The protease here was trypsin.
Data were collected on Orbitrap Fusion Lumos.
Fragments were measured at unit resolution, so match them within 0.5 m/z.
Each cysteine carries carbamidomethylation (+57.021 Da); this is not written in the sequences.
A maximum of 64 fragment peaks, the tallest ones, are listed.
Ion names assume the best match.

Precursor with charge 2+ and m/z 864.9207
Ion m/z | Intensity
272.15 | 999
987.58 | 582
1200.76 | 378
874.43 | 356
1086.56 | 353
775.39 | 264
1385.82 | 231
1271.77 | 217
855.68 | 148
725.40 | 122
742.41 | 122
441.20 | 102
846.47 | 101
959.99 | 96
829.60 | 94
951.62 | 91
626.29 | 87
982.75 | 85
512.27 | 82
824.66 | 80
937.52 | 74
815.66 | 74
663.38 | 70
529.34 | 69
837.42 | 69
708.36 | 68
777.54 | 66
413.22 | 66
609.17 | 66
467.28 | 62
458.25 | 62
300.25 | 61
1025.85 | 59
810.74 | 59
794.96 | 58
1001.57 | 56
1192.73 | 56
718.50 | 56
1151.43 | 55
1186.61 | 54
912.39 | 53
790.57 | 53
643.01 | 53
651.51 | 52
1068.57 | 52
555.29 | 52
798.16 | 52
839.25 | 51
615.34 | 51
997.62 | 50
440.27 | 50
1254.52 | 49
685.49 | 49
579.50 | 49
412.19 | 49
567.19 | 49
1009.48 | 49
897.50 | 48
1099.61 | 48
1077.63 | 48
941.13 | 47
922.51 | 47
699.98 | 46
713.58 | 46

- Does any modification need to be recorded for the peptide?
  No, there is none to report.

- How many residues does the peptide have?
  A total of 16 residues.

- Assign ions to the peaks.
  {"y2": 272.15, "y6": 775.39, "y7": 874.43, "y8": 987.58, "y9": 1086.56, "y10": 1200.76, "y11": 1271.77, "y12": 1385.82, "y15^2": 829.60, "b5": 458.25, "b6": 529.34, "b8": 742.41, "b9": 855.68, "y9-H2O": 1068.57, "b5-H2O": 440.27, "b5-NH3": 441.20, "b6-NH3": 512.27, "b7-NH3": 626.29, "b8-NH3": 725.40, "b9-H2O": 837.42, "b10-NH3": 937.52}

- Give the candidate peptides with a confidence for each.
  1. ASGQNANVIVCEVDPR (confident)

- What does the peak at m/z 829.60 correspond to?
  m/z 829.60 is identified as y15^2, representing the last 15 residues (SGQNANVIVCEVDPR), charge 2+.